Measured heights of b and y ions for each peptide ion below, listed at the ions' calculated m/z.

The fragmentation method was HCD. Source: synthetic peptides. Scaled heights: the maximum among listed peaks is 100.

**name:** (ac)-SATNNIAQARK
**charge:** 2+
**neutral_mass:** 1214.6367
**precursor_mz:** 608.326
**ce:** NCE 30
m/e,I,Annotation
147.1128,4,y1
201.0870,4,b2
302.1347,21,b3
303.2139,8,y2
374.2510,17,y3
400.7405,5,y7++
416.1776,6,b4
457.7620,12,y8++
502.3096,24,y4
508.2858,26,y9++
530.2205,29,b5
543.8044,18,y10++
573.3467,100,y5
643.3046,16,b6
686.4308,31,y6
714.3417,2,b7
800.4737,33,y7
914.5167,37,y8
1015.5643,14,y9
1069.5385,4,b10
1086.6014,2,y10

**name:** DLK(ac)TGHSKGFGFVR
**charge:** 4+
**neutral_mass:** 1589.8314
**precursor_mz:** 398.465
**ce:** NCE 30
m/e,I,Annotation
175.1190,22,y1
229.1183,10,b2
274.1874,25,y2
345.5225,17,y9+++
364.5297,12,y10+++
399.2238,11,b3
405.7347,2,y7++
421.2558,19,y3
449.2507,32,y8++
454.9141,87,y12+++
455.2431,58,b8++
478.2773,68,y4
517.7802,27,y9++
546.2909,46,y10++
596.8147,74,y11++
625.3456,19,y5
681.8675,4,y12++
682.3671,100,y6
810.4621,22,y7
897.4941,35,y8

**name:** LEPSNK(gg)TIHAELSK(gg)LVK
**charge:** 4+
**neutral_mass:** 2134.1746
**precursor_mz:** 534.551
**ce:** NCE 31
m/e,I,Annotation
147.1128,11,y1
243.1339,22,b2
246.1812,6,y2
359.2653,3,y3
569.8326,9,y9++
570.3283,6,y13+++
599.3390,2,y14+++
601.4032,3,y4
603.3173,4,b10++
630.6742,2,b15+++
631.6899,100,y15+++
676.8984,4,y11++
688.4352,4,y5
767.8966,2,b13++
801.5193,3,y6
854.9888,8,y13++
898.5049,11,y14++
930.5618,5,y7
1001.5990,7,y8

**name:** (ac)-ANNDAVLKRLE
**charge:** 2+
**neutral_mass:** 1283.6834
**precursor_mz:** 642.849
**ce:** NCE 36
m/e,I,Annotation
148.0604,5,y1
228.0979,20,b2
261.1445,7,y2
329.7159,4,y5++
342.1408,8,b3
379.2502,6,y6++
414.7687,17,y7++
417.2456,49,y3
457.1678,44,b4
472.2822,6,y8++
512.7803,7,b9++
528.2049,23,b5
529.3036,11,y9++
545.3406,45,y4
586.3251,14,y10++
627.2733,3,b6
658.4246,100,y5
757.4930,65,y6
828.5302,69,y7
943.5571,45,y8
1057.6000,20,y9
1171.6429,4,y10

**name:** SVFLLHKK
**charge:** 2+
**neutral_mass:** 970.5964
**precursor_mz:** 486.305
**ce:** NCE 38
m/e,I,Annotation
147.1128,32,y1
187.1077,87,b2
275.2078,69,y2
319.7210,5,y5++
334.1761,29,b3
393.2552,14,y6++
412.2667,100,y3
447.2602,6,b4
525.3508,73,y4
638.4348,49,y5
785.5032,80,y6
884.5717,2,y7

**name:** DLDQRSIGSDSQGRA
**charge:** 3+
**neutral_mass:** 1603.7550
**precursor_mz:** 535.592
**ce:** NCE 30
m/e,I,Annotation
229.1183,17,b2
259.6377,2,y5++
303.1775,12,y3
358.1721,3,b6++
360.6672,1,y7++
431.2361,10,y4
518.2681,25,y5
567.2865,6,y11++
628.3049,4,b5
631.3158,40,y12++
633.2951,13,y6
680.3104,12,b13++
688.8293,100,y13++
715.3369,13,b6
720.3271,7,y7
745.3713,2,y14++
777.3486,31,y8
828.4210,8,b7
885.4424,4,b8
890.4326,1,y9
1087.5015,1,b10

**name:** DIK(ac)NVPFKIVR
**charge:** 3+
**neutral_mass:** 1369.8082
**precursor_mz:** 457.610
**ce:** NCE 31
m/e,I,Annotation
175.1190,10,y1
229.1183,7,b2
258.1868,1,y4++
274.1874,8,y2
331.7210,2,y5++
380.2474,47,y6++
387.2714,16,y3
399.2238,5,b3
429.7816,8,y7++
486.8031,10,y8++
513.2667,1,b4
515.3664,16,y4
571.8558,70,y9++
612.3351,2,b5
662.4348,12,y5
759.4875,100,y6
858.5560,11,y7
972.5989,6,y8